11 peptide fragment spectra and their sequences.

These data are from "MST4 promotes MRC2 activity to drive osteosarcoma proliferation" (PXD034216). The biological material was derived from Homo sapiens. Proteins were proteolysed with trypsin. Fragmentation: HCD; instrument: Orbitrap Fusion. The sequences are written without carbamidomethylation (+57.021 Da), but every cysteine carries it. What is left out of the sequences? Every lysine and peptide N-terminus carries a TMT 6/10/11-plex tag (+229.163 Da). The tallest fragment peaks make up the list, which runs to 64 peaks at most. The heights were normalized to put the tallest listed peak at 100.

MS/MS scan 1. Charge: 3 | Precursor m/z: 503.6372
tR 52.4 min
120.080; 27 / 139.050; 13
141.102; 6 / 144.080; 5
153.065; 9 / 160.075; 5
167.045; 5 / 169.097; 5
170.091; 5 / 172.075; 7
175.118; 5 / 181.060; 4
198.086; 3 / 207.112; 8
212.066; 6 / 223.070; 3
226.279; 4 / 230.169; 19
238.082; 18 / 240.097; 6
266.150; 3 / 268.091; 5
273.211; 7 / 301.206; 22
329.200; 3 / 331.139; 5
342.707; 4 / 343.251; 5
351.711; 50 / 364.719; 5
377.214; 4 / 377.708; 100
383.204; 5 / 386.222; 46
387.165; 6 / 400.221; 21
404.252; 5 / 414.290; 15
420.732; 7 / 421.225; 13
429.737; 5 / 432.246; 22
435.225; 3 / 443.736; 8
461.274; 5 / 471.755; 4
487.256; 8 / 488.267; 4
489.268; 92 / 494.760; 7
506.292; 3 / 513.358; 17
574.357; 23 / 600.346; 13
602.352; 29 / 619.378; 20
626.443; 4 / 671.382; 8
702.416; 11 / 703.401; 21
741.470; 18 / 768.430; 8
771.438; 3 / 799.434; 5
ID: LAVLDPALSPQR
Match probability: 90%
Elemental formula: C65[13C]4H118N17[15N]O19
Monoisotopic mass: 1507.8925 Da
Precursor mass error: -1.8 ppm
Share of listed intensity explained: 15%
Bond coverage: 9 of 11
Fragment annotation: y1 at 175.118; tag ion at 230.169; b1 at 343.251; y3-17 at 383.204; b2 at 414.290; y4 at 487.256; b3 at 513.358; y5 at 600.346; b4 at 626.443; y6 at 671.382; b5 at 741.470; y7 at 768.430

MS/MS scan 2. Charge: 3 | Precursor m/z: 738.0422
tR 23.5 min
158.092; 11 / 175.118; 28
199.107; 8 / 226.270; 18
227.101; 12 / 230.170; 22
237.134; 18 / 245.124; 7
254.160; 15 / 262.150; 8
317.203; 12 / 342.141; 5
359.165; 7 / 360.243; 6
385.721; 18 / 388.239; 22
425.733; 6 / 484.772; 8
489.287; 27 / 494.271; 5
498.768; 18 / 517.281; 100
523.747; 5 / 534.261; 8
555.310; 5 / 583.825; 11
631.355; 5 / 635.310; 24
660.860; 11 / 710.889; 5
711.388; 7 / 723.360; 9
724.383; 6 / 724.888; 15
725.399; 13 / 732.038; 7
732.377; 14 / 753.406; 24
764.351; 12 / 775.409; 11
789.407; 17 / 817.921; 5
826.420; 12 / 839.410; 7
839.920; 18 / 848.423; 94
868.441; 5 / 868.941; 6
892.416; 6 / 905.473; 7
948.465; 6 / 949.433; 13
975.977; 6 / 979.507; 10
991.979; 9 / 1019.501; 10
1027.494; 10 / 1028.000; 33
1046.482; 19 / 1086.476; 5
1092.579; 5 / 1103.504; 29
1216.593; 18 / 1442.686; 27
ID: SAEPRPELGPGQETGTNSR
Match probability: 99%
Elemental formula: C88[13C]4H151N28[15N]O34
Monoisotopic mass: 2211.1083 Da
Precursor mass error: -1.6 ppm
Share of listed intensity explained: 79%
Bond coverage: 15 of 18
Fragment annotation: y1-17 at 158.092; y1 at 175.118; int EP-28 at 199.107; int EP at 227.101; tag ion at 230.170; y2-17 at 245.124; int PR at 254.160; y2 at 262.150; b1 at 317.203; y3-17 at 359.165; a2 at 360.243; b5^2 at 385.721; b2 at 388.239; b6-17^2 at 425.733; a3 at 489.287; b7^2 at 498.768; b3 at 517.281; y10^2 at 523.747; y5 at 534.261; b8^2 at 555.310; b9^2 at 583.825; y6 at 635.310; b11^2 at 660.860; b12^2 at 724.888; precursor-18^3 at 732.038; precursor-17^3 at 732.377; b5-17 at 753.406; y7 at 764.351; b13^2 at 789.407; y16-18^2 at 839.410; y16^2 at 848.423; b15^2 at 868.441; b15^2 isotope at 868.941; y8 at 892.416; y18^2 at 948.465; y9 at 949.433; b17^2 at 975.977; b7-17 at 979.507; b18^2 at 1019.501; y10 at 1046.482; y11-17 at 1086.476; b8-17 at 1092.579; y11 at 1103.504; y12 at 1216.593; y14 at 1442.686

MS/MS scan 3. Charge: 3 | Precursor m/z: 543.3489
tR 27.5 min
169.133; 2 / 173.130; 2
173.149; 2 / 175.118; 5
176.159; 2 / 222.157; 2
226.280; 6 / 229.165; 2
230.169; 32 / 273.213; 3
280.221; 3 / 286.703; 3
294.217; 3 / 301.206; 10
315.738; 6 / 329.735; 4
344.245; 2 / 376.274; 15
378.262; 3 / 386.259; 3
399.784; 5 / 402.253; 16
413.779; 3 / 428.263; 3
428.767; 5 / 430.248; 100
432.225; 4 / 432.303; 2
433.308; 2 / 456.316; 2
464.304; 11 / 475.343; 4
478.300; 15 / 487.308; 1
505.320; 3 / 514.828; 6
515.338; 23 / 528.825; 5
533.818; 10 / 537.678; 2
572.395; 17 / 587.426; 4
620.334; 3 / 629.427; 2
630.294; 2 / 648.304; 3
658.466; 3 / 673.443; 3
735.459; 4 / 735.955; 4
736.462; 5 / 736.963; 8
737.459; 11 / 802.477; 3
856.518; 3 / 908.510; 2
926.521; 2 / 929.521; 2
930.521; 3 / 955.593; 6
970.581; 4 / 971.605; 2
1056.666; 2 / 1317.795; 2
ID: KAPAETPVK
Match probability: 99%
Elemental formula: C66[13C]12H133N14[15N]3O19
Monoisotopic mass: 1627.0277 Da
Precursor mass error: -1.8 ppm
Share of listed intensity explained: 30%
Bond coverage: 8 of 8
Fragment annotation: tag ion at 230.169; y3^2 at 286.703; b1^2 at 294.217; b2^2 at 329.735; y1 at 376.274; b3^2 at 378.262; b4^2 at 413.779; y6-18^2 at 428.263; y2 at 475.343; b5^2 at 478.300; b6^2 at 528.825; precursor-17^3 at 537.678; y3 at 572.395; b1 at 587.426; b2 at 658.466; y4 at 673.443; y5 at 802.477; b5 at 955.593; y7 at 970.581

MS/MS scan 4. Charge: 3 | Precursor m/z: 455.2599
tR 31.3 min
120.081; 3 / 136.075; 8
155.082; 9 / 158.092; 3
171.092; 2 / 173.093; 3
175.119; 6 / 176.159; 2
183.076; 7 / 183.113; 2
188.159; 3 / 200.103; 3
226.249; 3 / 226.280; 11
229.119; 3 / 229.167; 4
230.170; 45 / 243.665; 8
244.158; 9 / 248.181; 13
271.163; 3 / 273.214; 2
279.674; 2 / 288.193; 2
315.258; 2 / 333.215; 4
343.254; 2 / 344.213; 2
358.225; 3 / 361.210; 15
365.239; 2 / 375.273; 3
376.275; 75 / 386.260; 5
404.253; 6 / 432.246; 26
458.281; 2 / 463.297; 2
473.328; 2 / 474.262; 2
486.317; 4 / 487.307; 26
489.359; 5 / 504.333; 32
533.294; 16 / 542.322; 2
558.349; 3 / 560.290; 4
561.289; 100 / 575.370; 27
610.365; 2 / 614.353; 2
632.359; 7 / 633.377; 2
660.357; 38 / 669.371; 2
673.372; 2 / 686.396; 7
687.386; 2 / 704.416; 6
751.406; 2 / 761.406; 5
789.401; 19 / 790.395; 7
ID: MAEVEAQK
Match probability: 99%
Elemental formula: C53[13C]8H104N12[15N]2O18S
Monoisotopic mass: 1362.7583 Da
Precursor mass error: -0.3 ppm
Share of listed intensity explained: 76%
Bond coverage: 7 of 7
Fragment annotation: int AQ at 200.103; int EV at 229.119; tag ion at 230.170; y2-17^2 at 244.158; y3-17^2 at 279.674; y3^2 at 288.193; a1 at 333.215; b1 at 361.210; y1 at 376.275; a2 at 404.253; b2 at 432.246; y2-17 at 487.307; y2 at 504.333; a3 at 533.294; y3-17 at 558.349; b3 at 561.289; y3 at 575.370; a4 at 632.359; b4 at 660.357; y4-18 at 686.396; y4-17 at 687.386; y4 at 704.416; a5 at 761.406; b5 at 789.401

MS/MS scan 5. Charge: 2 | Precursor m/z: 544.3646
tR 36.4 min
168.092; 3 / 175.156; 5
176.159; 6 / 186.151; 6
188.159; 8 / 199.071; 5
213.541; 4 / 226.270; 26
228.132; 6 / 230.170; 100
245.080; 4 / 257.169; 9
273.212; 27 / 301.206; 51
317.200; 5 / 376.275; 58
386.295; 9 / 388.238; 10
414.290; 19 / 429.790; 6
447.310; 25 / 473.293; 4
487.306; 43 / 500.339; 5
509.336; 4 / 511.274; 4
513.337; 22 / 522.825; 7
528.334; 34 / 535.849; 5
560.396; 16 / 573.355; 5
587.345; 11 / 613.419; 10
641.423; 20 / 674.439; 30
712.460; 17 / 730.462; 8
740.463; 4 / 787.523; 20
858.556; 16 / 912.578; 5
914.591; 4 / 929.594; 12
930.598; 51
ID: ALGGLAK
Match probability: 98%
Elemental formula: C44[13C]8H92N10[15N]2O12
Monoisotopic mass: 1086.7167 Da
Precursor mass error: -1.9 ppm
Share of listed intensity explained: 60%
Bond coverage: 5 of 6
Fragment annotation: int LGG at 228.132; tag ion at 230.170; a1 at 273.212; b1 at 301.206; y1 at 376.275; a2 at 386.295; b2 at 414.290; y2 at 447.310; a4 at 500.339; b4 at 528.334; precursor-17^2 at 535.849; y3 at 560.396; a5 at 613.419; b5 at 641.423; y5 at 674.439; b6 at 712.460; y6 at 787.523

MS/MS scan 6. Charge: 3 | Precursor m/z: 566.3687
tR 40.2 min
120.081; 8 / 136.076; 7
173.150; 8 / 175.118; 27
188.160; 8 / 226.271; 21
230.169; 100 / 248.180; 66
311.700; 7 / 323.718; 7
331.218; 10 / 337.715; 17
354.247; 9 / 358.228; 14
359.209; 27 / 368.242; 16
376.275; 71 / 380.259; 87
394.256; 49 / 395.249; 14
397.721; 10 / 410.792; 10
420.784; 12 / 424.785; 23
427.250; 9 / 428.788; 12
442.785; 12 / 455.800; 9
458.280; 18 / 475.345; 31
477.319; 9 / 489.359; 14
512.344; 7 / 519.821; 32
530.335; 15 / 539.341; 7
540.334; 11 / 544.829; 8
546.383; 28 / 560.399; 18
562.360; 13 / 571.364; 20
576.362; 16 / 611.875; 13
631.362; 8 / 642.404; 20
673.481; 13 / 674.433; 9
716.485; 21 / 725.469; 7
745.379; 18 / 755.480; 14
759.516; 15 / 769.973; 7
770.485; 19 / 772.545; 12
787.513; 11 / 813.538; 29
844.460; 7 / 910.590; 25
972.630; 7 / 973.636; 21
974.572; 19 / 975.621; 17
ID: KPPQEIGIK
Match probability: 90%
Elemental formula: C70[13C]12H140N15[15N]3O19
Monoisotopic mass: 1696.0856 Da
Precursor mass error: -0.8 ppm
Share of listed intensity explained: 21%
Bond coverage: 4 of 8
Fragment annotation: tag ion at 230.169; y1 at 376.275; y2 at 489.359; b5^2 at 519.821; y3 at 546.383; b6^2 at 576.362

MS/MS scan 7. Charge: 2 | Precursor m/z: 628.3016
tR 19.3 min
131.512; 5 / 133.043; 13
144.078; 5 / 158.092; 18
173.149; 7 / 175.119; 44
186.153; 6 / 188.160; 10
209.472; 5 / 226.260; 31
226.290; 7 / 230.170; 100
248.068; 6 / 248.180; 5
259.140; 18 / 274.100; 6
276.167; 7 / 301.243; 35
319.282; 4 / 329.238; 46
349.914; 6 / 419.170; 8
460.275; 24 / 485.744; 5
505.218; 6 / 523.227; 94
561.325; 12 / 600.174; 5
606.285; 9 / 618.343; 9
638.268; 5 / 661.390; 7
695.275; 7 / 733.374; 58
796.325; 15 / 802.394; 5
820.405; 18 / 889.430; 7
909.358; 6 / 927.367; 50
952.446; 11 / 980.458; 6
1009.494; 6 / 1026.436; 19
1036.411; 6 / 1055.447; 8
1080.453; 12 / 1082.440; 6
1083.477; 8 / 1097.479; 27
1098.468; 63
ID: VMTGDSCTR
Match probability: 99%
Elemental formula: C46[13C]4H87N14[15N]O18S2
Monoisotopic mass: 1254.5899 Da
Precursor mass error: -1.0 ppm
Share of listed intensity explained: 67%
Bond coverage: 8 of 8
Fragment annotation: C(cam) immonium at 133.043; y1-17 at 158.092; y1 at 175.119; tag ion at 230.170; int SC at 248.068; y2-17 at 259.140; int TGD at 274.100; y2 at 276.167; a1 at 301.243; b1 at 329.238; y3-17 at 419.170; b2 at 460.275; y4-18 at 505.218; y4 at 523.227; b3 at 561.325; b4 at 618.343; y6 at 695.275; b5 at 733.374; y7 at 796.325; b6-18 at 802.394; b6 at 820.405; y8-18 at 909.358; y8 at 927.367

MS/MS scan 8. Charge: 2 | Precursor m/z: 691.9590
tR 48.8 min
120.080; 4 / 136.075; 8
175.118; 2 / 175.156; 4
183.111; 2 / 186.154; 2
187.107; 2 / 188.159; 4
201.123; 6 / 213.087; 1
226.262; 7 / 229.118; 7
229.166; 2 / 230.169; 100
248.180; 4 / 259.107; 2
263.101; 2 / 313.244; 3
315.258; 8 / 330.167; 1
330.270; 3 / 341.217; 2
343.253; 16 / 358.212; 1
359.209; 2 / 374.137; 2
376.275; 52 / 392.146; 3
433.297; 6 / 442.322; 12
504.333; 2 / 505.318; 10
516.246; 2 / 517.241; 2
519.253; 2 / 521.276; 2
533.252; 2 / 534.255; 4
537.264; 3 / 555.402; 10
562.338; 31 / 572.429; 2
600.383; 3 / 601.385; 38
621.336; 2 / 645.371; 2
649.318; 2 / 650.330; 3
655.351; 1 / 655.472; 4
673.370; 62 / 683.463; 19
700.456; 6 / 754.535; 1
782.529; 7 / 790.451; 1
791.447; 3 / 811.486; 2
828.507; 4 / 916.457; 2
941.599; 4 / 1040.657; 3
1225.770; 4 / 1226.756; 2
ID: IVLQVPAGK
Match probability: 99%
Elemental formula: C59[13C]8H117N13[15N]2O15
Monoisotopic mass: 1381.9063 Da
Precursor mass error: -2.0 ppm
Share of listed intensity explained: 58%
Bond coverage: 8 of 8
Fragment annotation: tag ion at 230.169; a1 at 315.258; int VLQ at 341.217; b1 at 343.253; y1 at 376.275; y2 at 433.297; b2 at 442.322; y3 at 504.333; b3 at 555.402; y4 at 601.385; a4 at 655.472; b4 at 683.463; y5 at 700.456; a5 at 754.535; b5 at 782.529; y6-17 at 811.486; y6 at 828.507; y7 at 941.599; y8 at 1040.657

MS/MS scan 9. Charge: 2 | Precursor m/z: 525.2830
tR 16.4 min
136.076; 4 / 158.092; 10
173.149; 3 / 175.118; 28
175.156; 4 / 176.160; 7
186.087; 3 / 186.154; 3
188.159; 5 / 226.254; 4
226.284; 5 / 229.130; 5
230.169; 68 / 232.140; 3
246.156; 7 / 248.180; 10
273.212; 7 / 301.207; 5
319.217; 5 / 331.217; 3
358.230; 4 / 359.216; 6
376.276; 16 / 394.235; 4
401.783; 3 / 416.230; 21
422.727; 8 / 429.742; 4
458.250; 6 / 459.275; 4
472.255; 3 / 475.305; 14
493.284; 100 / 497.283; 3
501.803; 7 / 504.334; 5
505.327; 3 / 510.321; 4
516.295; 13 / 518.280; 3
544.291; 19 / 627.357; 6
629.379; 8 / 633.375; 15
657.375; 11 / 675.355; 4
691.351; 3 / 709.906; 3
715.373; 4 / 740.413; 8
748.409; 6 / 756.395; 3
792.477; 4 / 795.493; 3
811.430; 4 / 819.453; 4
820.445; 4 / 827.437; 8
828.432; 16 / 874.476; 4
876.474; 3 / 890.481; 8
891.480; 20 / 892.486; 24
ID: EGQLM(ox)AR
Match probability: 99%
Elemental formula: C40[13C]4H77N12[15N]O14S
Monoisotopic mass: 1048.5538 Da
Precursor mass error: -2.3 ppm
Share of listed intensity explained: 52%
Bond coverage: 6 of 6
Fragment annotation: y1-17 at 158.092; y1 at 175.118; y2-17 at 229.130; tag ion at 230.169; y2 at 246.156; a1 at 331.217; b1 at 359.216; b2 at 416.230; precursor-64^2 at 493.284; a3 at 516.295; b3 at 544.291; y6-64 at 627.357; a4 at 629.379; b4 at 657.375; y6 at 691.351; b5-64 at 740.413

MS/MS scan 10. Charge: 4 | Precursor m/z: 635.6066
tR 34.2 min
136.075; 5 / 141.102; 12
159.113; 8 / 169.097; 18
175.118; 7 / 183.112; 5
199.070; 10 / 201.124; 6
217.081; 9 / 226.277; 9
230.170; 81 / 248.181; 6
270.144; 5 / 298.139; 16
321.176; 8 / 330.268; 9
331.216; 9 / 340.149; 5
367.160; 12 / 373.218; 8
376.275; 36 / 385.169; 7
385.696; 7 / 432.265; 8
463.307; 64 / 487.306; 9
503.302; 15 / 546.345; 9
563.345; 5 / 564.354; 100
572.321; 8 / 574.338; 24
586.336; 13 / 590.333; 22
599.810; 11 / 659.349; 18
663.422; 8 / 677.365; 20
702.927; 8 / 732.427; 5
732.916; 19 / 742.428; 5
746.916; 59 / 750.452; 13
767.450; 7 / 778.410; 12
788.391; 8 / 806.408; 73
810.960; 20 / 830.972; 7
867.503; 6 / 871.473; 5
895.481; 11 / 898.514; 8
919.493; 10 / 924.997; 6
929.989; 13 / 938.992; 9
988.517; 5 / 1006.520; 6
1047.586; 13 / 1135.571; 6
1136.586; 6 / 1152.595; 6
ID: TTASSELSEKPAESVTSK
Match probability: 99%
Elemental formula: C100[13C]12H190N23[15N]3O39
Monoisotopic mass: 2538.3997 Da
Precursor mass error: -1.0 ppm
Share of listed intensity explained: 81%
Bond coverage: 15 of 17
Fragment annotation: int PA-28 at 141.102; int PA at 169.097; int LS-18 at 183.112; int SE-18 at 199.070; int LS at 201.124; int SE at 217.081; tag ion at 230.170; int PAE at 298.139; b1 at 331.216; y1 at 376.275; int PAES at 385.169; b2 at 432.265; y2 at 463.307; int EK at 487.306; b3 at 503.302; y3-18 at 546.345; y3 at 564.354; b4-18 at 572.321; int SEK at 574.338; b4 at 590.333; b5-18 at 659.349; y4 at 663.422; b5 at 677.365; y9^2 at 702.927; b10^2 at 746.916; y5 at 750.452; y10^2 at 767.450; a6 at 778.410; b6-18 at 788.391; b6 at 806.408; y11^2 at 810.960; y12^2 at 867.503; b13^2 at 895.481; b7 at 919.493; b14-18^2 at 929.989; b14^2 at 938.992; b8 at 1006.520; y8 at 1047.586; b9 at 1135.571

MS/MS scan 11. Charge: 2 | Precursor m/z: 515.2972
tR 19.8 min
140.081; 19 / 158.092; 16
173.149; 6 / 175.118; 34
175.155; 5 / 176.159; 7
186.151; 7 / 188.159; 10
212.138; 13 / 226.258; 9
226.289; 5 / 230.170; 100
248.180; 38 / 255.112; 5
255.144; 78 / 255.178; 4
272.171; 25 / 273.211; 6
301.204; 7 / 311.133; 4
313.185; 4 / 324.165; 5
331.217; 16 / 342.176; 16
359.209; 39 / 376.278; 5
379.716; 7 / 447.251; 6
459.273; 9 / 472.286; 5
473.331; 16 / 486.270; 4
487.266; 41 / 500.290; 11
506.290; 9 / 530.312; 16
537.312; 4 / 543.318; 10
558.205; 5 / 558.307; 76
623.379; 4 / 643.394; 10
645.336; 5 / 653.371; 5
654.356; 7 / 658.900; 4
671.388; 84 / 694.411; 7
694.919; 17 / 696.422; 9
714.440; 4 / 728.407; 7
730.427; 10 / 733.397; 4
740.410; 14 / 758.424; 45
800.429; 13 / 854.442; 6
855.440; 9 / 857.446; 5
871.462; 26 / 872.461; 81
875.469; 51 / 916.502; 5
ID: EQALSPR
Match probability: 99%
Elemental formula: C41[13C]4H77N12[15N]O14
Monoisotopic mass: 1028.5817 Da
Precursor mass error: -1.8 ppm
Share of listed intensity explained: 59%
Bond coverage: 6 of 6
Fragment annotation: y1-17 at 158.092; y1 at 175.118; tag ion at 230.170; y2-17 at 255.144; y2 at 272.171; int QAL at 313.185; a1 at 331.217; y3-17 at 342.176; b1 at 359.209; a2 at 459.273; y4 at 472.286; b2 at 487.266; precursor-18^2 at 506.290; a3 at 530.312; y5 at 543.318; b3 at 558.307; a4 at 643.394; b4-18 at 653.371; b4-17 at 654.356; b4 at 671.388; a5 at 730.427; b5-18 at 740.410; b5 at 758.424